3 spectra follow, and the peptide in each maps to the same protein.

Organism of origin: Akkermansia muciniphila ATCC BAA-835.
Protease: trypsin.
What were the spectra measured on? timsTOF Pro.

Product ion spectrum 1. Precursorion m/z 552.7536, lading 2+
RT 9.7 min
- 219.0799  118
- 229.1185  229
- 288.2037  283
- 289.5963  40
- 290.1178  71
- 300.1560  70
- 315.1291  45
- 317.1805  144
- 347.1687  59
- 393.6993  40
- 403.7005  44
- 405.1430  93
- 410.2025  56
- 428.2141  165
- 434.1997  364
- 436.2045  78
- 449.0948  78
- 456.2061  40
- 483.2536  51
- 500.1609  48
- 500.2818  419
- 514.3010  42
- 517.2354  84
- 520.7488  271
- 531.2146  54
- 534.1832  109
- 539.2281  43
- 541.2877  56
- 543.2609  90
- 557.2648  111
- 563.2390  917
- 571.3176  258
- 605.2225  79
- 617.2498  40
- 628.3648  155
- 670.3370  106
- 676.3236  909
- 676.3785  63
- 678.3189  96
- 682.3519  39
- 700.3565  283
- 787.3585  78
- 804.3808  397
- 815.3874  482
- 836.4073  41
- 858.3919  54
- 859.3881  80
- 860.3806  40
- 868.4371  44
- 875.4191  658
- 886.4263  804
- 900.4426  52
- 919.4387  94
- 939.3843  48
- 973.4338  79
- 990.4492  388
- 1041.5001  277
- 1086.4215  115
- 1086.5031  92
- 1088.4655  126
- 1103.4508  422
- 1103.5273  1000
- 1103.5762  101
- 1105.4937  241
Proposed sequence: AM(ox)ADEAPDIR
How sure: 99%
Fragment assignments:
- 219.0799  118 b2
- 229.1185  229 ?
- 288.2037  283 y2
- 289.5963  40 ?
- 290.1178  71 b3
- 300.1560  70 ?
- 315.1291  45 ?
- 317.1805  144 ?
- 347.1687  59 ?
- 393.6993  40 ?
- 403.7005  44 ?
- 405.1430  93 b4
- 410.2025  56 ?
- 428.2141  165 ?
- 434.1997  364 ?
- 436.2045  78 ?
- 449.0948  78 ?
- 456.2061  40 ?
- 483.2536  51 y4-NH3
- 500.1609  48 ?
- 500.2818  419 y4
- 514.3010  42 ?
- 517.2354  84 y9^2
- 520.7488  271 ?
- 531.2146  54 ?
- 534.1832  109 b5
- 539.2281  43 ?
- 541.2877  56 ?
- 543.2609  90 ?
- 557.2648  111 ?
- 563.2390  917 ?
- 571.3176  258 y5
- 605.2225  79 b6
- 617.2498  40 ?
- 628.3648  155 ?
- 670.3370  106 ?
- 676.3236  909 ?
- 676.3785  63 ?
- 678.3189  96 ?
- 682.3519  39 y6-H2O
- 700.3565  283 y6
- 787.3585  78 ?
- 804.3808  397 ?
- 815.3874  482 y7
- 836.4073  41 ?
- 858.3919  54 ?
- 859.3881  80 ?
- 860.3806  40 ?
- 868.4371  44 ?
- 875.4191  658 ?
- 886.4263  804 y8
- 900.4426  52 ?
- 919.4387  94 ?
- 939.3843  48 ?
- 973.4338  79 ?
- 990.4492  388 ?
- 1041.5001  277 ?
- 1086.4215  115 ?
- 1086.5031  92 ?
- 1088.4655  126 ?
- 1103.4508  422 ?
- 1103.5273  1000 ?
- 1103.5762  101 ?
- 1105.4937  241 ?

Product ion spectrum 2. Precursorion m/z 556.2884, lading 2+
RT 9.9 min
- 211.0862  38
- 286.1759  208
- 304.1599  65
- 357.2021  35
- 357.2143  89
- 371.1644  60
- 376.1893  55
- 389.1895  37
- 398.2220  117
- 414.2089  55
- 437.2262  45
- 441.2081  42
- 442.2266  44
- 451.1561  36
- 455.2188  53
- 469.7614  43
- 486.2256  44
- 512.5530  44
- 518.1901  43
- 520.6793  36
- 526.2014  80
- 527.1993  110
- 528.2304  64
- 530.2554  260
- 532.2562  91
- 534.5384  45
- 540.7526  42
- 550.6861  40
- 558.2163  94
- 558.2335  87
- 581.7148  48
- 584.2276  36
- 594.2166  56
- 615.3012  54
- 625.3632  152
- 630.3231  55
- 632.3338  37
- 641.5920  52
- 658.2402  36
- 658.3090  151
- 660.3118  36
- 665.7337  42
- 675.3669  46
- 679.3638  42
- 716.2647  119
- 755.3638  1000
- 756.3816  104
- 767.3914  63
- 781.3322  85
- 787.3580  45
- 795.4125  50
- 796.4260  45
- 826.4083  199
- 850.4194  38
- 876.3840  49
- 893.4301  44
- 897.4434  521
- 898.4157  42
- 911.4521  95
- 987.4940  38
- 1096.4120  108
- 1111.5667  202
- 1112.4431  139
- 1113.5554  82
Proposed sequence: TLAAPQPEER
How sure: 99%
Fragment assignments:
- 211.0862  38 ?
- 286.1759  208 b3
- 304.1599  65 y2
- 357.2021  35 ?
- 357.2143  89 b4
- 371.1644  60 ?
- 376.1893  55 ?
- 389.1895  37 ?
- 398.2220  117 ?
- 414.2089  55 ?
- 437.2262  45 ?
- 441.2081  42 ?
- 442.2266  44 ?
- 451.1561  36 ?
- 455.2188  53 ?
- 469.7614  43 ?
- 486.2256  44 ?
- 512.5530  44 ?
- 518.1901  43 ?
- 520.6793  36 ?
- 526.2014  80 ?
- 527.1993  110 ?
- 528.2304  64 ?
- 530.2554  260 y4
- 532.2562  91 ?
- 534.5384  45 ?
- 540.7526  42 ?
- 550.6861  40 ?
- 558.2163  94 ?
- 558.2335  87 ?
- 581.7148  48 ?
- 584.2276  36 ?
- 594.2166  56 ?
- 615.3012  54 ?
- 625.3632  152 ?
- 630.3231  55 ?
- 632.3338  37 ?
- 641.5920  52 ?
- 658.2402  36 ?
- 658.3090  151 y5
- 660.3118  36 ?
- 665.7337  42 ?
- 675.3669  46 ?
- 679.3638  42 b7
- 716.2647  119 ?
- 755.3638  1000 y6
- 756.3816  104 ?
- 767.3914  63 ?
- 781.3322  85 ?
- 787.3580  45 ?
- 795.4125  50 ?
- 796.4260  45 ?
- 826.4083  199 y7
- 850.4194  38 ?
- 876.3840  49 ?
- 893.4301  44 ?
- 897.4434  521 y8
- 898.4157  42 ?
- 911.4521  95 ?
- 987.4940  38 ?
- 1096.4120  108 ?
- 1111.5667  202 parent
- 1112.4431  139 ?
- 1113.5554  82 ?

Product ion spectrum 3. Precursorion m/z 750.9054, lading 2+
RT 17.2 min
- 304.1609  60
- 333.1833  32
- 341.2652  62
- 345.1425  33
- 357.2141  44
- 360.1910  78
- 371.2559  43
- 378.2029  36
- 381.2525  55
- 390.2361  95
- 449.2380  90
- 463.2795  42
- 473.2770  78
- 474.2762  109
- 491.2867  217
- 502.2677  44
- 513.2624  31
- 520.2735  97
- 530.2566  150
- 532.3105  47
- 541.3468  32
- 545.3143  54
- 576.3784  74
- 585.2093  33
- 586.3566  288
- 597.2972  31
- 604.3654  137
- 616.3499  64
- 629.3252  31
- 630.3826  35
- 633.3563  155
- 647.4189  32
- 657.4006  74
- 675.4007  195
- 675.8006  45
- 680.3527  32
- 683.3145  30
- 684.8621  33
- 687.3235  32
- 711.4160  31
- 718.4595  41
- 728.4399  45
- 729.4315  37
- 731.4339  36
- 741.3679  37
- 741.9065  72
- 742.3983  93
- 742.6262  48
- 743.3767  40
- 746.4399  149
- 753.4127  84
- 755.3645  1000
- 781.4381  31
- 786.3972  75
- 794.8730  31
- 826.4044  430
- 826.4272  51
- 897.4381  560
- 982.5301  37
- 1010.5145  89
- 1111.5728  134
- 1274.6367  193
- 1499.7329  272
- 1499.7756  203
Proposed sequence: LIYTLAAPQPEER
How sure: 99%
Fragment assignments:
- 304.1609  60 y2
- 333.1833  32 ?
- 341.2652  62 ?
- 345.1425  33 ?
- 357.2141  44 int TLAA
- 360.1910  78 int IYT-H2O
- 371.2559  43 ?
- 378.2029  36 int IYT
- 381.2525  55 ?
- 390.2361  95 b3
- 449.2380  90 int YTLA
- 463.2795  42 ?
- 473.2770  78 b4-H2O
- 474.2762  109 ?
- 491.2867  217 b4
- 502.2677  44 ?
- 513.2624  31 ?
- 520.2735  97 ?
- 530.2566  150 y4
- 532.3105  47 ?
- 541.3468  32 ?
- 545.3143  54 ?
- 576.3784  74 ?
- 585.2093  33 ?
- 586.3566  288 b5-H2O
- 597.2972  31 ?
- 604.3654  137 b5
- 616.3499  64 ?
- 629.3252  31 ?
- 630.3826  35 ?
- 633.3563  155 ?
- 647.4189  32 ?
- 657.4006  74 b6-H2O
- 675.4007  195 b6
- 675.8006  45 ?
- 680.3527  32 ?
- 683.3145  30 ?
- 684.8621  33 ?
- 687.3235  32 ?
- 711.4160  31 ?
- 718.4595  41 ?
- 728.4399  45 b7-H2O
- 729.4315  37 ?
- 731.4339  36 ?
- 741.3679  37 ?
- 741.9065  72 parent-H2O^2
- 742.3983  93 parent-NH3^2
- 742.6262  48 ?
- 743.3767  40 ?
- 746.4399  149 b7
- 753.4127  84 ?
- 755.3645  1000 y6
- 781.4381  31 ?
- 786.3972  75 ?
- 794.8730  31 ?
- 826.4044  430 y7
- 826.4272  51 ?
- 897.4381  560 y8
- 982.5301  37 ?
- 1010.5145  89 y9
- 1111.5728  134 y10
- 1274.6367  193 y11
- 1499.7329  272 ?
- 1499.7756  203 ?

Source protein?
Uncharacterized protein (Amuc_1272, B2URL2).

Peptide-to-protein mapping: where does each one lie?
AMADEAPDIR (98-107), LIYTLAAPQPEER (113-125), TLAAPQPEER (116-125).

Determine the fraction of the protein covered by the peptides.
23 of 278 residues (8%).